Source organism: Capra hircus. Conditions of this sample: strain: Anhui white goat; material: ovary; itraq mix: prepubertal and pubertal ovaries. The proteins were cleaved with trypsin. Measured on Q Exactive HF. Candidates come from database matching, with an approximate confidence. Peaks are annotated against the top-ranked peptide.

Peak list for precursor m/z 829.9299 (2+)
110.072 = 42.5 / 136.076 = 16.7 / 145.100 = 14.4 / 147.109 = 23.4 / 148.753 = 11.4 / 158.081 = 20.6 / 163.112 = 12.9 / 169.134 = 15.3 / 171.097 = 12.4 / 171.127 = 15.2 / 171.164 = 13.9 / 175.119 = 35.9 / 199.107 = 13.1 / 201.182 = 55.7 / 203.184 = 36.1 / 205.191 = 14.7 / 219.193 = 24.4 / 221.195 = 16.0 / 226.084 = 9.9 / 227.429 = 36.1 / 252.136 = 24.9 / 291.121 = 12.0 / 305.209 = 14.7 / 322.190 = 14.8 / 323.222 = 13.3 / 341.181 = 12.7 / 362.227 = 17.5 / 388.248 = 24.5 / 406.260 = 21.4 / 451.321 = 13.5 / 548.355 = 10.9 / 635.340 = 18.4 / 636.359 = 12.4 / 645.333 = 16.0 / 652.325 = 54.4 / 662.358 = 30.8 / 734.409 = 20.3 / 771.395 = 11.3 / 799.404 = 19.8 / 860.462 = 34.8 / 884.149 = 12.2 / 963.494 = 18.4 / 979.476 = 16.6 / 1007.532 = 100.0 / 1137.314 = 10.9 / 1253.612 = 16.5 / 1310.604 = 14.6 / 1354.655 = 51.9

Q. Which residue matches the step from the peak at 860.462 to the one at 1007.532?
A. With a residue mass of 147.068, phenylalanine (F) matches the gap of 147.070.

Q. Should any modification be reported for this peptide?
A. Yes, namely an iTRAQ 8-plex tag on the N-terminus.

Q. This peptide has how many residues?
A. It contains 12 residues.

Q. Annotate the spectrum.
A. y1 175.119 | y2 322.190 | y6 662.358 | y8 860.462 | y9 1007.532 | y11 1253.612 | b1 406.260 | b3 652.325 | b4 799.404 | y6-17 645.333 | b6-18 979.476 | PATA internal 341.181

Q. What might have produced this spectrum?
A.
* (itraq8)-TMDFPTPATAFR, near certain